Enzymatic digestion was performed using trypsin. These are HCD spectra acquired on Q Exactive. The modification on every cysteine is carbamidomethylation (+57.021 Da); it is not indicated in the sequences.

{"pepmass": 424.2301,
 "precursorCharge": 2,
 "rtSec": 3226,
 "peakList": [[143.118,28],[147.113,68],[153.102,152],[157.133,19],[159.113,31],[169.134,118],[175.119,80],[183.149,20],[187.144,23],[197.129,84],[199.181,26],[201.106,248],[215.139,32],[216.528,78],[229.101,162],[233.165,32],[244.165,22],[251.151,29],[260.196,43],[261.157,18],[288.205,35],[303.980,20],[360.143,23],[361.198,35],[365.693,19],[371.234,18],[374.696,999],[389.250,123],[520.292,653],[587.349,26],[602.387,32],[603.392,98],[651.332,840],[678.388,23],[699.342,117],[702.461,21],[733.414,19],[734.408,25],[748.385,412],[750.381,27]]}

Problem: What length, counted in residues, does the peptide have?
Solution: 7 residues long.

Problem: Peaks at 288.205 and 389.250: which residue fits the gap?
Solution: That is a gap of 101.045, so it matches threonine (T) (residue mass 101.048).

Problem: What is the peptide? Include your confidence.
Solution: VPMMTLR (0.99)

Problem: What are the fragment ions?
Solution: [(175.12, "y1 +R"), (288.21, "y2 +L"), (389.25, "y3 +T"), (520.29, "y4 +M"), (651.33, "y5 +M"), (748.39, "y6 +P"), (374.70, "y6^2+"), (197.13, "b2 +VP"), (365.69, "y6-H2O^2+"), (169.13, "a2"), (187.14, "internal TL-CO"), (201.11, "internal PM-CO"), (215.14, "internal TL"), (229.10, "internal PM"), (360.14, "internal PMM")]